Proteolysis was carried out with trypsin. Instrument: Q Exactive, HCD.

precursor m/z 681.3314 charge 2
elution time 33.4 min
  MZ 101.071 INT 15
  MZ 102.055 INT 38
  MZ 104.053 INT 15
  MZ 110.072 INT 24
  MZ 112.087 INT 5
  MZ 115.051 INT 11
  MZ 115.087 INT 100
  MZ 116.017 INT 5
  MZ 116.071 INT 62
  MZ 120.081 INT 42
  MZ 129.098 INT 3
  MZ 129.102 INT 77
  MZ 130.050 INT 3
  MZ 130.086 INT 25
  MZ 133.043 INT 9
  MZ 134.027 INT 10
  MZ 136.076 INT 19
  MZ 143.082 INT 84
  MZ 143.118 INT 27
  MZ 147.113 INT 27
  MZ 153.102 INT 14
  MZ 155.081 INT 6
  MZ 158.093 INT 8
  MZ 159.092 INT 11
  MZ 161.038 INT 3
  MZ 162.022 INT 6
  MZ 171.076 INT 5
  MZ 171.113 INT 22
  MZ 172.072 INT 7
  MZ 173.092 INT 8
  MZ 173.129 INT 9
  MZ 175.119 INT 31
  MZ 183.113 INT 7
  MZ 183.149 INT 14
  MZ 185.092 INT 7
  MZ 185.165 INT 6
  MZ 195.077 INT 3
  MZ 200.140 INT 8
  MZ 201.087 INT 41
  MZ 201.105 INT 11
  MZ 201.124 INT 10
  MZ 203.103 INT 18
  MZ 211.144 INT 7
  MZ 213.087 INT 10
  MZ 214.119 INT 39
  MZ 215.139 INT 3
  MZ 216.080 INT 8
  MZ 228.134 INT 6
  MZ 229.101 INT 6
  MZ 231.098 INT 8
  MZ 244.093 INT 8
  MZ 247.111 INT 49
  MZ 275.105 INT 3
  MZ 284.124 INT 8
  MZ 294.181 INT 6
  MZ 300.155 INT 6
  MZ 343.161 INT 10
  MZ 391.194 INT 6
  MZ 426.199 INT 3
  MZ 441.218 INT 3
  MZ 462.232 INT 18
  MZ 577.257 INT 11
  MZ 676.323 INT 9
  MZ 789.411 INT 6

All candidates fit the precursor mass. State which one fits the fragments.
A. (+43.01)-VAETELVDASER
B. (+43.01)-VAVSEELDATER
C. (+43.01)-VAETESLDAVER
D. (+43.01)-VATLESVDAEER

(+43.01)-VAETELVDASER, choice A.

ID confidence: 0.85
Peak labels:
  115.087 a1
  143.082 b1
  214.119 b2
  102.055 imm(E)
  175.119 y1
  462.232 y4
  577.257 y5
  343.161 b3
  676.323 y6
  158.093 y1-NH3
  789.411 y7
  391.194 y3
  112.087 imm(R-NH3)
  426.199 b4-H2O